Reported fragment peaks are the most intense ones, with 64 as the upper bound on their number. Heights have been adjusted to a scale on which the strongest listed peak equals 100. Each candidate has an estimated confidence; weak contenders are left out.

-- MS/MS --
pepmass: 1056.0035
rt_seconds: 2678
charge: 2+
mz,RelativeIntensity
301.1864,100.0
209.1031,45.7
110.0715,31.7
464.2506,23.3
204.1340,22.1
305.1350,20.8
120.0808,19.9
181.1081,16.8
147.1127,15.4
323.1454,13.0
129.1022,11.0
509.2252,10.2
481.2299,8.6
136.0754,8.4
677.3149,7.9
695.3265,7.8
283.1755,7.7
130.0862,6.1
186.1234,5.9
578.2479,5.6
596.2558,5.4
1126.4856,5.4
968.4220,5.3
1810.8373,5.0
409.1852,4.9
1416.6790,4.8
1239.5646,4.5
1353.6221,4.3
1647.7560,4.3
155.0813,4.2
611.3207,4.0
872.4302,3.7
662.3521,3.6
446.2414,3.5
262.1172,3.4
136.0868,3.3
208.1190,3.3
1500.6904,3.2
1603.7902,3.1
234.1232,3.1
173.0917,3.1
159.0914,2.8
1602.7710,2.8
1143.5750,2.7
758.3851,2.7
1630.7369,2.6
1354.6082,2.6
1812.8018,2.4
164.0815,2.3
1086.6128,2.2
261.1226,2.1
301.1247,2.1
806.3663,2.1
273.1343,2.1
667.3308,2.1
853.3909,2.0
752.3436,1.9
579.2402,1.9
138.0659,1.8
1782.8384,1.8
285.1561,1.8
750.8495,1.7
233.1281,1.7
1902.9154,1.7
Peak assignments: 147.1127 -> y1, 204.1340 -> y2, 301.1864 -> y3, 464.2506 -> y4, 611.3207 -> y5, 758.3851 -> y6, 872.4302 -> y7, 1143.5750 -> y10, 1416.6790 -> y13, 1602.7710 -> y15, 1902.9154 -> y17, 209.1031 -> b2, 323.1454 -> b3, 509.2252 -> b4, 596.2558 -> b5, 695.3265 -> b6, 752.3436 -> b7, 853.3909 -> b8, 968.4220 -> b9, 1126.4856 -> b11, 1239.5646 -> b12, 1353.6221 -> b13, 677.3149 -> b13^2, 1500.6904 -> b14, 750.8495 -> b14^2, 1647.7560 -> b15, 1810.8373 -> b16, 129.1022 -> y1-H2O, 130.0862 -> y1-NH3, 186.1234 -> y2-H2O, 283.1755 -> y3-H2O, 446.2414 -> y4-H2O, 305.1350 -> b3-H2O, 578.2479 -> b5-H2O, 579.2402 -> b5-NH3, 1630.7369 -> b15-NH3, 181.1081 -> a2, 481.2299 -> a4, 667.3308 -> a6, 155.0813 -> int. PG, 233.1281 -> int. YP-CO, 234.1232 -> int. NF-CO, 261.1226 -> int. YP, 262.1172 -> int. NF, 285.1561 -> int. GIN, 409.1852 -> int. NFF, 110.0715 -> imm(H), 120.0808 -> imm(F), 136.0754 -> imm(Y), 159.0914 -> imm(W)
Proposed peptide: HANWSVGTDTGINFFYPGK
Estimated confidence: 0.99
Alternatives: -
Mods: none
Precursor mass error: +0.8 ppm
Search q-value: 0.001
Precursor neutral mass: 2109.992 Da
Order not fixed by the main ion series: H1-A2, T10-G11

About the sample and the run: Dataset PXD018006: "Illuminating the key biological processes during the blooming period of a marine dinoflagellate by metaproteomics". Source organism: Prorocentrum donghaiense. Trypsin digestion, Strata-X C18 desalting, high-pH reversed-phase fractionation into 10 fractions, each analysed twice by nano-LC-MS/MS on a Q Exactive HF, data-dependent top-30 acquisition, label-free. Sample details: material: cells (field phytoplankton); setting: coastal sea, dinoflagellate bloom area; extract: tryptic peptides, high-pH reversed-phase fraction. Proteins were subjected to digestion with trypsin. The fragmentation method was HCD, and the measurements were made on Q Exactive HF.